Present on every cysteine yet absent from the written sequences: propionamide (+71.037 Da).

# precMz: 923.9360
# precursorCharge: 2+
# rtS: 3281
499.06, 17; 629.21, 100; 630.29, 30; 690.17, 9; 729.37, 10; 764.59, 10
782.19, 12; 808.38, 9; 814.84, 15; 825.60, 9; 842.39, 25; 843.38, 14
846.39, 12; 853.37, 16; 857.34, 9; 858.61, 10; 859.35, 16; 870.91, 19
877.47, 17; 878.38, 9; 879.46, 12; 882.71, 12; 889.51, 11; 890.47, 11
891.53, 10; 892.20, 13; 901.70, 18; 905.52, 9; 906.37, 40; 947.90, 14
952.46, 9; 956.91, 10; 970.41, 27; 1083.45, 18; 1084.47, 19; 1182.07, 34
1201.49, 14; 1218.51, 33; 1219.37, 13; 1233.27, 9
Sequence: PEDCTFIQNVPLEDR, high, 90%
Modified residues: only the fixed ones | Formula: C79H123N21O28S | Mass error: +0.4 ppm | Matched intensity: 46% | Cleavages seen: 4 of 14 | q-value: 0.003 | Taxon: Mus musculus
Fragment annotation: y5 629.21; y5 isotope 630.29; y7 842.39; y7 isotope 843.38; b7-H2O 859.35; b7 877.47; b7 isotope 878.38; y8-H2O 952.46; y8 970.41; y9 1083.45; b10-NH3 1201.49; b10 1218.51; b10 isotope 1219.37

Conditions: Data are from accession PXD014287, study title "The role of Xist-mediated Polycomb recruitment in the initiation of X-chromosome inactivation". Source species: Mus musculus. Sample details: strain: male embryonic stem cells, Xist-TetOP; material: differentiating embryonic stem cells; treatment: doxycycline (Xist induction); dose: 1.5 µg/ml; time: day 3 of differentiation; medium: LIF withdrawal differentiation medium (DMEM, 10% FBS); extract: Xist ChIRP pull-down, SDS-PAGE separated. Protease for the digest: trypsin. The instrument in this experiment was LTQ Orbitrap Velos. Fragments were measured at unit resolution, so match them within 0.5 m/z.